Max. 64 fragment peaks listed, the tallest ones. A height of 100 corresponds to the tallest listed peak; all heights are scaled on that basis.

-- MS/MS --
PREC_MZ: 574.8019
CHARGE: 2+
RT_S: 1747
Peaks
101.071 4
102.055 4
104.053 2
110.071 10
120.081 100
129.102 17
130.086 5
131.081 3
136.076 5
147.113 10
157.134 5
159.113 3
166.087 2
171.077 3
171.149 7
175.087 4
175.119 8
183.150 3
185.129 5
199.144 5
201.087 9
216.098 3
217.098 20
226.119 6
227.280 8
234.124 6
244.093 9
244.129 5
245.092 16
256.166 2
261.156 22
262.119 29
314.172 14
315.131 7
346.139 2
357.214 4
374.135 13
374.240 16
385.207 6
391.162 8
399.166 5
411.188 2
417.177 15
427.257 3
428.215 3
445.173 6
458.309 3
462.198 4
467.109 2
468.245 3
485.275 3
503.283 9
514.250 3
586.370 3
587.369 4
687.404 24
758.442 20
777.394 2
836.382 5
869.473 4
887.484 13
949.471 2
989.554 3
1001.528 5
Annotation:
- y1, 147.113
- y2, 261.156
- y3, 374.240
- y4, 503.283
- y6, 687.404
- y7, 758.442
- y8, 887.484
- y9, 1001.528
- b2, 262.119
- b3, 391.162
- b4, 462.198
- y1-H2O, 129.102
- y1-NH3, 130.086
- y2-NH3, 244.129
- y3-NH3, 357.214
- y4-H2O, 485.275
- y8-H2O, 869.473
- b2-NH3, 245.092
- b3-NH3, 374.135
- b4-NH3, 445.173
- a2, 234.124
- int AL-CO, 157.134
- int AL, 185.129
- int EA, 201.087
- int NE-CO, 216.098
- int NE, 244.093
- int ALA, 256.166
- int EAL, 314.172
- int NEA, 315.131
- int EALA, 385.207
- int LAEL, 427.257
- int NEAL, 428.215
- E immonium, 102.055
- F immonium, 120.081
First choice: FNEALAELNK (confidence 99%)
Modifications: none; Formula: C51H81N13O17; Calculated mass: 1147.5873 Da; Precursor mass error: +1.7 ppm; Matched intensity: 73%; Bonds covered: 8 of 9; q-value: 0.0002; Observed mass: 1147.589 Da; Peptide ends: one end was not made by the enzyme

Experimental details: Cleavage enzyme: trypsin. How were the ions fragmented? By HCD.